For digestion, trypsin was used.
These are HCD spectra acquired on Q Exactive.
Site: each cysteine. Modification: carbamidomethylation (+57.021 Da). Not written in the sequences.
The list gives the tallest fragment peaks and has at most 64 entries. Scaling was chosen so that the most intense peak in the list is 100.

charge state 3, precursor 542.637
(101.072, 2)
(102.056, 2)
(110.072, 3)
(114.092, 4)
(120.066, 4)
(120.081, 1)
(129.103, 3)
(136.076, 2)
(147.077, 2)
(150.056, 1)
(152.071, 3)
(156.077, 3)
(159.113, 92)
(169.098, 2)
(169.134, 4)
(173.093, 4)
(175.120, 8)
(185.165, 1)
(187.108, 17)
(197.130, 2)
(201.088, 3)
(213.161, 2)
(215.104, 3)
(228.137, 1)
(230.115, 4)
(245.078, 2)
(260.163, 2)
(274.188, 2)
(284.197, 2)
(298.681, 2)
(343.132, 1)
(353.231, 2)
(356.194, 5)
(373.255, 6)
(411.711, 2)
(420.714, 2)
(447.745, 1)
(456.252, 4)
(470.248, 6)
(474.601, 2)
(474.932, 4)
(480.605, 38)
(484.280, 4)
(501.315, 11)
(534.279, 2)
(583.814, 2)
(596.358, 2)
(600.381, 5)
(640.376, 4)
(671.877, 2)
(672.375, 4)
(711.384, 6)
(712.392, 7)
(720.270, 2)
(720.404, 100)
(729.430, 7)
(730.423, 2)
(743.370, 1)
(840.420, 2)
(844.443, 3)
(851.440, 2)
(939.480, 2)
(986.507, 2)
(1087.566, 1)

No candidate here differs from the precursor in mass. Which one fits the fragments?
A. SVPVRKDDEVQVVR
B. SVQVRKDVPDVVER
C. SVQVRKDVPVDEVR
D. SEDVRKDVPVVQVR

Option: A; peptide: SVPVRKDDEVQVVR.

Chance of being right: 0.99
Peak identities: imm(Q) at 101.072; imm(E) at 102.056; a2 at 159.113; b2-H2O at 169.098; internal-VP-CO at 169.134; y1 at 175.120; b2 at 187.108; internal-VP at 197.130; internal-VQ at 228.137; internal-DE at 245.078; y2 at 274.188; internal-PVR at 353.231; y3 at 373.255; y12 3+ at 480.605; y4 at 501.315; y5 at 600.381; y11 2+ at 671.877; y11 2+ isotope at 672.375; internal-PVRKDD at 711.384; y6-NH3 at 712.392; y12 2+ at 720.404; y6 at 729.430; y7 at 844.443; y9 at 1087.566